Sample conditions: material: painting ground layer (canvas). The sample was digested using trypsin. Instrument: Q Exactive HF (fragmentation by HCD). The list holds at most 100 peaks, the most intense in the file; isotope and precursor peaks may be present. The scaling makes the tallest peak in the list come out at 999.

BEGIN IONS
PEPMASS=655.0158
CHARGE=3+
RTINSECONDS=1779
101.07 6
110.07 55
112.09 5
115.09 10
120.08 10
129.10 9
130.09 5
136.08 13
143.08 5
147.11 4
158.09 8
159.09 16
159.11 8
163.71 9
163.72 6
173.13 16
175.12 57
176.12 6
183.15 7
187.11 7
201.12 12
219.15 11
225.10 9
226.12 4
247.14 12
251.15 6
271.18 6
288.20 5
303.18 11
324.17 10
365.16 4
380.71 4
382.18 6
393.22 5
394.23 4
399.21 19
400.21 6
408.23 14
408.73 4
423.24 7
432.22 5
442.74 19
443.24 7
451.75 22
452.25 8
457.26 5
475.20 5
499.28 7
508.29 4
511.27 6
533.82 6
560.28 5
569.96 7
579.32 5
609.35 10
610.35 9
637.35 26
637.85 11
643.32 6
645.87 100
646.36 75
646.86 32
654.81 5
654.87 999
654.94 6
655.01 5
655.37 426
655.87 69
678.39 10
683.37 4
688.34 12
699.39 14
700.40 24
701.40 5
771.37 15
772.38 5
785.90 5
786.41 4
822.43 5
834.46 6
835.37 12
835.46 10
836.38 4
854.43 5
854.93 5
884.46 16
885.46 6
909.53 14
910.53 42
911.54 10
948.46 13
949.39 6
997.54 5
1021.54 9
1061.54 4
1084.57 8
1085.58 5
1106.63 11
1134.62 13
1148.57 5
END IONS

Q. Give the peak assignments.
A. 175.12 (y1); 110.07 (imm(H)); 451.75 (b9^2); 442.74 (b9-18^2); 884.46 (y7-64); 771.37 (y6-64); 408.23 (b8^2); 948.46 (y7); 835.37 (y6); 688.34 (y5); 303.18 (y2); 324.17 (int. HSV); 678.39 (b7); 115.09 (a2); 452.25 (b9^2 iso1); 1084.57 (y9-64); 158.09 (y1-17); 499.28 (b10-18^2); 443.24 (b9-18^2 iso1); 569.96 (y14^3); 423.24 (int. HSVV); 101.07 (imm(Q)); 176.12 (y1 iso1); 643.32 (y10^2); 885.46 (y7-64 iso1); 560.28 (y4); 997.54 (y8-64); 785.90 (y13^2); 143.08 (b2); 393.22 (b4); 854.93 (y14^2 iso1); 112.09 (imm(R-17)); 854.43 (y14^2); 579.32 (b6); 772.38 (y6-64 iso1); 655.01 (precursor^3); 1085.58 (y9-64 iso1); 1148.57 (y9); 432.22 (y3); 822.43 (y14-64^2); 1061.54 (y8); 408.73 (b8^2 iso1); 836.38 (y6 iso1); 508.29 (b10^2); 786.41 (y13^2 iso1)

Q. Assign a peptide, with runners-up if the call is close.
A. AAIHSVVHSIIM[+15.9949]QQEQR
Est. probability: 0.99